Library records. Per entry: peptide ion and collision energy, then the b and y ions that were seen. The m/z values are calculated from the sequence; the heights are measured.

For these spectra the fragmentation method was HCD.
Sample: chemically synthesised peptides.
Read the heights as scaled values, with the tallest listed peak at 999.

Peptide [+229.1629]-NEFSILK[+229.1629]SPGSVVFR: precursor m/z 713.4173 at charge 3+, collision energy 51
(933.524 70) b6
(848.462 60) y8
(820.440 140) b5
(766.448 20) b10²⁺
(761.430 130) y7
(707.356 420) b4
(664.378 30) y6
(645.895 70) b7²⁺
(620.324 300) b3
(607.356 30) y5
(520.324 40) y4
(473.256 619) b2
(421.256 60) y3
(344.213 609) b1
(322.187 150) y2
(175.119 999) y1

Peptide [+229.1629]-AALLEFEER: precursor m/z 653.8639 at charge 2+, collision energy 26
(1132.609 320) b8
(1006.520 250) y8
(1003.566 809) b7
(935.483 120) y7
(874.524 220) b6
(822.399 120) y6
(727.455 709) b5
(709.315 80) y5
(598.413 250) b4
(580.273 390) y4
(485.328 230) b3
(372.244 210) b2
(304.162 999) y2
(301.207 240) b1
(175.119 519) y1

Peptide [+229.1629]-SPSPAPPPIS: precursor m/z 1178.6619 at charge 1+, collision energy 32
(1073.619 80) b9
(863.482 30) b7
(862.467 100) y9
(766.430 140) b6
(678.382 40) y7
(669.377 999) b5
(598.340 20) b4
(581.329 10) y6
(510.292 909) y5
(501.287 210) b3
(413.239 320) y4
(317.202 130) b1
(316.187 60) y3

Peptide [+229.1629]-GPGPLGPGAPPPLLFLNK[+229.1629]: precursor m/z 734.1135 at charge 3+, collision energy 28
(1267.798 120) y9
(1170.745 80) y8
(1073.692 60) y7
(1030.588 20) b10
(933.536 689) b9
(863.555 40) y5
(862.498 50) b8
(750.471 120) y4
(746.958 20) y12²⁺
(708.424 130) b6
(669.921 10) y10²⁺
(651.403 100) b5
(634.402 999) y9²⁺
(603.403 100) y3
(585.876 160) y8²⁺
(537.350 40) y7²⁺
(490.319 160) y2
(441.266 10) b3
(376.276 50) y1

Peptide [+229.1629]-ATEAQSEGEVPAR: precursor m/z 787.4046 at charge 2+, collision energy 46
(1399.690 30) b12
(1273.602 30) y12
(1172.554 30) y11
(1132.532 90) b9
(1043.512 100) y10
(1003.489 140) b8
(972.474 30) y9
(946.468 100) b7
(844.416 80) y8
(817.425 120) b6
(757.384 50) y7
(730.393 310) b5
(628.341 310) y6
(602.335 460) b4
(571.320 30) y5
(531.298 749) b3
(442.277 599) y4
(402.255 320) b2
(343.209 599) y3
(301.207 539) b1
(246.156 60) y2
(175.119 999) y1

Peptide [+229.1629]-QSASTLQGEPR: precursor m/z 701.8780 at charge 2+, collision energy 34
(1131.584 450) b9
(1045.527 220) y10
(1002.542 90) b8
(958.495 60) y9
(945.520 110) b7
(887.458 60) y8
(817.462 130) b6
(800.426 50) y7
(704.378 130) b5
(699.378 40) y6
(603.330 70) b4
(586.294 20) y5
(516.298 70) b3
(458.236 40) y4
(445.261 80) b2
(358.229 280) b1
(272.172 999) y2
(175.119 120) y1

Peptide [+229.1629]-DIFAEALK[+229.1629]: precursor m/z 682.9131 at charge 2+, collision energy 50
(876.466 20) b6
(805.429 100) b5
(760.477 10) y5
(689.440 20) y4
(676.387 120) b4
(605.350 220) b3
(560.397 40) y3
(489.360 50) y2
(458.281 260) b2
(376.276 150) y1
(345.197 999) b1

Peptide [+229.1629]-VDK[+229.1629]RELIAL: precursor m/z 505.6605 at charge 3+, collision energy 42
(801.523 19) b3
(714.451 37) y6
(656.921 55) b7²⁺
(600.379 148) b6²⁺
(593.871 74) y8²⁺
(543.837 111) b5²⁺
(536.358 518) y7²⁺
(479.316 74) b4²⁺
(444.266 999) b2
(401.265 333) b3²⁺
(329.239 240) b1
(203.139 333) y2
(132.102 462) y1

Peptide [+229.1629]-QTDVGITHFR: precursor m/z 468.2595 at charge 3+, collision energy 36
(843.477 40) b6
(829.468 40) y7
(730.399 889) y6
(673.378 220) y5
(574.303 999) b3
(560.294 579) y4
(459.246 210) y3
(365.703 30) y6²⁺
(358.229 150) b1
(322.187 190) y2
(280.651 110) y4²⁺
(230.127 150) y3²⁺
(175.119 210) y1
(120.081 30) F immonium

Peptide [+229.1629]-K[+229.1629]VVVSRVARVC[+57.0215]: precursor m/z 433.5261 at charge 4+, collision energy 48
(785.565 30) b3
(686.497 30) b2
(649.440 30) b8²⁺
(604.324 250) y5
(587.428 60) b1
(572.835 50) y10²⁺
(523.300 50) y9²⁺
(505.255 380) y4
(486.336 160) b5²⁺
(485.329 40) b9³⁺
(473.766 40) y8²⁺
(442.820 280) b4²⁺
(434.218 80) y3
(409.616 30) b7³⁺
(393.286 839) b3²⁺
(380.716 20) y6²⁺
(376.594 170) b6³⁺
(343.752 999) b2²⁺
(294.218 769) b1²⁺
(278.117 210) y2
(179.048 709) y1

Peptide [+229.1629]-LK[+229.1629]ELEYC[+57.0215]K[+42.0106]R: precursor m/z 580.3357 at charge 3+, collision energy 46
(1071.681 100) b5
(1039.488 150) y7
(910.445 270) y6
(829.555 70) b3
(797.361 220) y5
(700.512 50) b2
(698.876 80) y8²⁺
(668.318 450) y4
(617.876 80) b6²⁺
(536.344 899) b5²⁺
(505.255 190) y3
(471.823 410) b4²⁺
(415.281 919) b3²⁺
(350.760 120) b2²⁺
(345.224 200) y2
(343.254 400) b1
(175.119 999) y1

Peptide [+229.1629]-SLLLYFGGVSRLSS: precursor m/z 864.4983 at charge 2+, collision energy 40
(1411.794 70) y13
(1298.710 150) y12
(1185.626 240) y11
(1179.698 40) b9
(1080.629 190) b8
(1072.542 290) y10
(1023.608 100) b7
(966.586 120) b6
(909.479 270) y9
(819.518 470) b5
(811.977 40) b13²⁺
(768.461 30) b12²⁺
(762.410 190) y8
(711.919 120) b11²⁺
(705.389 60) y7
(656.454 789) b4
(549.299 70) y5
(543.370 999) b3
(462.267 60) y4
(430.286 939) b2
(317.202 809) b1
(193.082 40) y2

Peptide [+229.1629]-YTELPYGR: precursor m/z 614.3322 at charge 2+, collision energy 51
(835.431 20) y7
(736.408 100) b4
(734.383 20) y6
(623.324 999) b3
(494.281 480) b2
(492.257 250) y4
(395.204 50) y3
(393.234 490) b1
(232.140 150) y2
(175.119 559) y1

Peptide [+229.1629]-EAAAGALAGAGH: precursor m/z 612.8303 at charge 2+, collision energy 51
(884.504 20) b8
(813.467 50) b7
(700.383 340) b6
(629.346 629) b5
(572.324 260) b4
(501.287 380) b3
(430.250 380) b2
(412.194 10) y5
(359.213 390) b1
(341.157 40) y4
(284.135 40) y3
(213.098 370) y2
(156.077 999) y1